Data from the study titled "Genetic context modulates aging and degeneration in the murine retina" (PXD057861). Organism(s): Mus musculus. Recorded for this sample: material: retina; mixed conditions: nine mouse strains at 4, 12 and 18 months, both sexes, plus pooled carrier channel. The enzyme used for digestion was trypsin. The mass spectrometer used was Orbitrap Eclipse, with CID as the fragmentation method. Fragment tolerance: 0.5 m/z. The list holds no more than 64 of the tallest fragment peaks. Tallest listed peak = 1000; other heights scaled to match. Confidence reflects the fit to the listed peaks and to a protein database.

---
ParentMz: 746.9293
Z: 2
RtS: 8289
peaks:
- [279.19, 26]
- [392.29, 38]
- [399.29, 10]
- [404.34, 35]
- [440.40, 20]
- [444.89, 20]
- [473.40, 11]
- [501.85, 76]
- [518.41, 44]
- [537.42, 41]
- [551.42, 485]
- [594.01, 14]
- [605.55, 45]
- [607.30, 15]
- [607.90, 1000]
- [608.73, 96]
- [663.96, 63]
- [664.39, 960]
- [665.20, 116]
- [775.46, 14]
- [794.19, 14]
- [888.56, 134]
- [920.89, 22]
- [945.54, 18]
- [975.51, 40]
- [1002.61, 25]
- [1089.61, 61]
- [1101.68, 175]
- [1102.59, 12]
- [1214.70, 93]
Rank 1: [TMTpro]-VNPC[Carbamidomethyl]IGGVILF [99%]
Modifications: a TMTpro tag on the N-terminus and carbamidomethylation on C4
Molecular formula: C63[13C]7H114N14[15N]2O17S
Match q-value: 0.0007
Observed mass: 1491.844 Da
Residues whose order the peaks leave open: P3-C4, L10-F11
Matched peaks: y2 = 279.19; y3 = 392.29; y6 = 605.55; y9 = 975.51; y10 = 1089.61; b1 = 404.34; b2 = 518.41; b4 = 775.46; b5 = 888.56; b6 = 945.54; b7 = 1002.61; b8 = 1101.68; b9 = 1214.70; y4-H2O = 473.40; b8+i = 1102.59